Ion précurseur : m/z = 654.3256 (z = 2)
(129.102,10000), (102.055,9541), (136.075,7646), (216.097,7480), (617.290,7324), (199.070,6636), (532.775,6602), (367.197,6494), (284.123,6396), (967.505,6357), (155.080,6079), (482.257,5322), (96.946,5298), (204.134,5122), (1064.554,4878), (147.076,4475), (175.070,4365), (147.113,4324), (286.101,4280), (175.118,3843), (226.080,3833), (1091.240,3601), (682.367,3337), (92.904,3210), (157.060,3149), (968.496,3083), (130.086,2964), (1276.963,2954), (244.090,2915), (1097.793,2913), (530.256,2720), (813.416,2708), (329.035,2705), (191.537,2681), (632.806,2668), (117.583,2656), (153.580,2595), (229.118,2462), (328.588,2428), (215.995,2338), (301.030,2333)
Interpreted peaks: 129.10 -> y1-H2O, 102.06 -> Imm-E, 136.08 -> Imm-Y, 216.10 -> a2, 532.78 -> y10^2+, 284.12 -> internal-EPG, 967.51 -> y9, 482.26 -> y4, 1064.55 -> y10, 147.11 -> y1, 226.08 -> b2-H2O, 682.37 -> y6, 130.09 -> y1-NH3, 244.09 -> b2
Rank 1: NEPGEVTVYATK 0.90
Mods: none
Intensity explained: 45%
Bonds covered: 5 of 11
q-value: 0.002
Neutral mass: 1306.637 Da

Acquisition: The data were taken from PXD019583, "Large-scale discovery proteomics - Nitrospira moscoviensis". This one is from Nitrospira moscoviensis. Sample conditions: run type: fraction series; strain: M-1; genome: NZ_CP011801.1; material: cells; medium: NOB mineral salts medium with nitrite; setting: membrane bioreactor, steady state; extract: soluble protein fraction, high pH reversed-phase fractionated; fraction: high pH fraction 2. The digestion used trypsin. MS/MS acquired on Q Exactive.